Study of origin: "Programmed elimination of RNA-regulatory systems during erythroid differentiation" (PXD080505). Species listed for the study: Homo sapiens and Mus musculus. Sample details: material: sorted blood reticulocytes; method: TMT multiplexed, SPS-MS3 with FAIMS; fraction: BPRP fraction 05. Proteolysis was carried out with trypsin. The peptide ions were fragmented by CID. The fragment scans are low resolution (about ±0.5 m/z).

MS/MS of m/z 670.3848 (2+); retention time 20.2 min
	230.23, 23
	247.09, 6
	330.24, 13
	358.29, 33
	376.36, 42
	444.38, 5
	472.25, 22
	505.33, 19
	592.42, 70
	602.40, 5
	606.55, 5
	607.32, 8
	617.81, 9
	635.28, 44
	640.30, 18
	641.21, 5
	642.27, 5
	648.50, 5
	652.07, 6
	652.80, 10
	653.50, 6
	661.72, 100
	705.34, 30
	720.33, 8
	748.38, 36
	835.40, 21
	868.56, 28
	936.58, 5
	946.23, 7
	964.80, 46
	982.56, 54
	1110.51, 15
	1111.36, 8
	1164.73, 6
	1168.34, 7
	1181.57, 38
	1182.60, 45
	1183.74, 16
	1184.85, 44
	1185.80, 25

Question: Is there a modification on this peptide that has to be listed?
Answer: Modified: yes (a TMT 6/10/11-plex tag on the N-terminus and a TMT 6/10/11-plex tag on K7).

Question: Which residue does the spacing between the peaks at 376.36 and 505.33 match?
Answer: Difference 128.97, in line with glutamate (E) (residue mass 129.04).

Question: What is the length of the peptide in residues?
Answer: The peptide is 7 residues long.

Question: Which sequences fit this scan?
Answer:
1. (+229.16)-QNYLSEK(+229.16)	high

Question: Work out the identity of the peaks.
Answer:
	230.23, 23 [unknown]
	247.09, 6 [unknown]
	330.24, 13 [a_1+]
	358.29, 33 [b_1+]
	376.36, 42 [y_1+]
	444.38, 5 [a_2+]
	472.25, 22 [b_2+]
	505.33, 19 [y_2+]
	592.42, 70 [y_3+]
	602.40, 5 [unknown]
	606.55, 5 [unknown]
	607.32, 8 [a_3+]
	617.81, 9 [unknown]
	635.28, 44 [b_3+]
	640.30, 18 [unknown]
	641.21, 5 [unknown]
	642.27, 5 [unknown]
	648.50, 5 [unknown]
	652.07, 6 [unknown]
	652.80, 10 [unknown]
	653.50, 6 [unknown]
	661.72, 100 [precursor-H2O++]
	705.34, 30 [y_4+]
	720.33, 8 [unknown]
	748.38, 36 [b_4+]
	835.40, 21 [b_5+]
	868.56, 28 [y_5+]
	936.58, 5 [a_6+]
	946.23, 7 [unknown]
	964.80, 46 [unknown]
	982.56, 54 [y_6+]
	1110.51, 15 [unknown]
	1111.36, 8 [unknown]
	1164.73, 6 [unknown]
	1168.34, 7 [unknown]
	1181.57, 38 [unknown]
	1182.60, 45 [unknown]
	1183.74, 16 [unknown]
	1184.85, 44 [unknown]
	1185.80, 25 [unknown]

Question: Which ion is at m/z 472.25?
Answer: Ion: b_2+. m/z: 472.25. Corresponds to the first 2 residues (QN), charge 1+.